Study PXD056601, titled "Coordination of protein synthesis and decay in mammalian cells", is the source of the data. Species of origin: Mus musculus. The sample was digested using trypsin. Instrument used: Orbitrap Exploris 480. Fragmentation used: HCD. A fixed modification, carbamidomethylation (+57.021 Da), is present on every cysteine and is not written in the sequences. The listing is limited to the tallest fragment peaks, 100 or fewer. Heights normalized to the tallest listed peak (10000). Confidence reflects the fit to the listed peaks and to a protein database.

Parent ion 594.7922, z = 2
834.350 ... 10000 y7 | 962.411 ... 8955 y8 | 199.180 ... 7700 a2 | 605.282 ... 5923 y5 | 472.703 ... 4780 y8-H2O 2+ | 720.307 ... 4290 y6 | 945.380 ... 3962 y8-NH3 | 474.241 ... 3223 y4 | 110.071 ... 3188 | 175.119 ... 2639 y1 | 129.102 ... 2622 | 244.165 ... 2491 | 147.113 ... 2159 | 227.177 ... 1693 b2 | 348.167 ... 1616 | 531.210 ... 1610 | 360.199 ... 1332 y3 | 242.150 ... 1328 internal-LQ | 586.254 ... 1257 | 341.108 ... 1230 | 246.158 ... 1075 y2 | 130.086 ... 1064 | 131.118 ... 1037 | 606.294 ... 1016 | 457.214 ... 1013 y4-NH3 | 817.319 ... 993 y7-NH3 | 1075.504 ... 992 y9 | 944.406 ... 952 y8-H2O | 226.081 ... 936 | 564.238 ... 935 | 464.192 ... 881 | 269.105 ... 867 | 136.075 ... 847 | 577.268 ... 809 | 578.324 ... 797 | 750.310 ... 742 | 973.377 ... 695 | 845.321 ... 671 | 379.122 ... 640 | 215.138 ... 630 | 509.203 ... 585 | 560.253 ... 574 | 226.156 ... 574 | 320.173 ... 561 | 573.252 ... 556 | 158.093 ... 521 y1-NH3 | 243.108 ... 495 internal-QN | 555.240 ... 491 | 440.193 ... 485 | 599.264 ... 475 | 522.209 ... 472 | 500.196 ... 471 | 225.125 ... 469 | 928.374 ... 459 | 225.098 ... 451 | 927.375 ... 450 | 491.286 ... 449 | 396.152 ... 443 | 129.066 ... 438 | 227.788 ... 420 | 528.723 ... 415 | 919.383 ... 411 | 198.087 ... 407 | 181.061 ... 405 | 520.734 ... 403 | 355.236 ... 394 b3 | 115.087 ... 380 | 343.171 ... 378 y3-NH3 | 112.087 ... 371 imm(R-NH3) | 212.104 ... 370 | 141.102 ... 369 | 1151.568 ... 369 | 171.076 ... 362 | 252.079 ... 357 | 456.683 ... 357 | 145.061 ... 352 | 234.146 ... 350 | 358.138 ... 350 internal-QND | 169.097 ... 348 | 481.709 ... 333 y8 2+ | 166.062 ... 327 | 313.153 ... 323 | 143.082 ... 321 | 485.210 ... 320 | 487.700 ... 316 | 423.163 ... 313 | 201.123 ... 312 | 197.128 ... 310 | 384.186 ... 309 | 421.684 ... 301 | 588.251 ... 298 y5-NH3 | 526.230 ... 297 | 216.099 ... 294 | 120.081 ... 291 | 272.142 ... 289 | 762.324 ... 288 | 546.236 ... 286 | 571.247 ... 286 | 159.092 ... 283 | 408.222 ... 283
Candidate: LLQNDMNNAR
Probability: 99%
Chemical formula: C47H81N17O17S
Calculated mass: 1187.5717 Da
Precursor mass error: -1.6 ppm
Share of listed intensity explained: 57%
Cleavages seen: 9 of 9
Order not shown by the fragments: none